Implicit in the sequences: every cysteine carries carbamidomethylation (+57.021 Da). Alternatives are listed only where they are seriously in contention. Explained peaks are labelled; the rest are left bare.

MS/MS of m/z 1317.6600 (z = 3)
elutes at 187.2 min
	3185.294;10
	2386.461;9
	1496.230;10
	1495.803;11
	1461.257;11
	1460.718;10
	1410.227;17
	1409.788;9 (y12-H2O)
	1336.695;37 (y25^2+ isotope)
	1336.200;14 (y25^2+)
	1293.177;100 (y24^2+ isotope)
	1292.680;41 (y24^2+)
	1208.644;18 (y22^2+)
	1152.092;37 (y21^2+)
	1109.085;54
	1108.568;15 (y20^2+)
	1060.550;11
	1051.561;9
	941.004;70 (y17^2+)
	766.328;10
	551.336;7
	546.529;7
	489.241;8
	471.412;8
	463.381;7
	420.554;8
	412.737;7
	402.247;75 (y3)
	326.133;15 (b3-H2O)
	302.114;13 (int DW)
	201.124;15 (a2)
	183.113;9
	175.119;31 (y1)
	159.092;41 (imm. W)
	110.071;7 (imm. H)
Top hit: EVDWSQNTATFSPAISPTHPGEGLVLRPLCTADLNR selected as M+1 (confidence 85%) or something unlisted (confidence 15%)
Modified residues: only the fixed ones
Molecular formula: C172H269N49O56S
Share of listed intensity explained: 71%
Protein's organism: Homo sapiens
Measured neutral mass: 3949.958 Da (M+1 peak)
Order not fixed by the main ion series: E1-F11, P13-A14, P17-H19, P20-D33, L34-N35

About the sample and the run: Sample: Homo sapiens. Conditions of this sample: material: primary fibroblasts; treatment: interleukin 1-beta; extract: cytoplasmic fraction; method: Q Exactive, data-dependent, label-free. The protease used was trypsin. Method used for fragmentation: HCD.